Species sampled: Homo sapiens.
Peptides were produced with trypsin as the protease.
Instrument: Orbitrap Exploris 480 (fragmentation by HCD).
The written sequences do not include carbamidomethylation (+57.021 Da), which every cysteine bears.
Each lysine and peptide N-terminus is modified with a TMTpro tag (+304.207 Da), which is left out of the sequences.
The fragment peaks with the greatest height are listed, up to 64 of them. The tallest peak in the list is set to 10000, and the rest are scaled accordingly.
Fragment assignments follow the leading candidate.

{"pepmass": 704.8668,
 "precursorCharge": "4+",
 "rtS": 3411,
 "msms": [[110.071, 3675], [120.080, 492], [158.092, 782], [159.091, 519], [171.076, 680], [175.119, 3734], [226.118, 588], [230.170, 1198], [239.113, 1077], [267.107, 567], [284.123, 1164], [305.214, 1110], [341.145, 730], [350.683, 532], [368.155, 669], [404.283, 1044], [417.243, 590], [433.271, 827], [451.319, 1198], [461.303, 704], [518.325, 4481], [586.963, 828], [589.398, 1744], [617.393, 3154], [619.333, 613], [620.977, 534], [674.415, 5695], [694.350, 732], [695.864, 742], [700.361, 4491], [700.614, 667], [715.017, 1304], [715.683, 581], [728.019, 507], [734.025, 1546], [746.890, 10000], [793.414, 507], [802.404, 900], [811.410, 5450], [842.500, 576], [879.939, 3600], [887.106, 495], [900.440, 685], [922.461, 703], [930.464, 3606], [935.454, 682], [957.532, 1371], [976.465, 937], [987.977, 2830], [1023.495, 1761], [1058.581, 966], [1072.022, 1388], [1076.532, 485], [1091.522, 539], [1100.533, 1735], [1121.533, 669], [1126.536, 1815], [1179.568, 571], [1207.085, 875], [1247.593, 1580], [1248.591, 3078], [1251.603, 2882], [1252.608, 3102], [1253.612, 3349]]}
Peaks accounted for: 175.119 [y1 +R], 417.243 [y3 +LE], 700.361 [y6 +PGE], 350.683 [y6^2+], 900.440 [y8 +AE], 1126.536 [y10 +PE], 746.890 [y13^2+ +PLR], 811.410 [y14^2+ +E], 879.939 [y15^2+ +H], 586.963 [y15^3+], 930.464 [y16^2+ +T], 987.977 [y17^2+ +D], 1023.495 [y18^2+ +A], 1072.022 [y19^2+ +P], 715.017 [y19^3+], 1100.533 [y20^2+ +G], 734.025 [y20^3+], 1207.085 [y23^2+ +GGV], 404.283 [b1 +V], 461.303 [b2 +G], 518.325 [b3 +G], 617.393 [b4 +V], 674.415 [b5 +G], 842.500 [b7 +PA], 957.532 [b8 +D], 1058.581 [b9 +T], 158.092 [y1-NH3], 802.404 [y14-H2O^2+], 1091.522 [y20-H2O^2+], 589.398 [a4], 700.614 [prec-NH3^4+], 226.118 [internal GPA], 239.113 [internal TH], 267.107 [internal HE], 284.123 [internal PAD], 341.145 [internal GPAD], 368.155 [internal THE], 110.071 [H immonium], 305.214 [whole tag]
Putative IDs:
1) VGGVGPADTHEPLRPEAEPGELER - 99%
Precursor error: -1.6 ppm; Species: Homo sapiens; Neutral mass: 2815.438 Da; Residues whose order the peaks leave open: P12-R14, P15-E16, A17-E18, P19-E21, L22-E23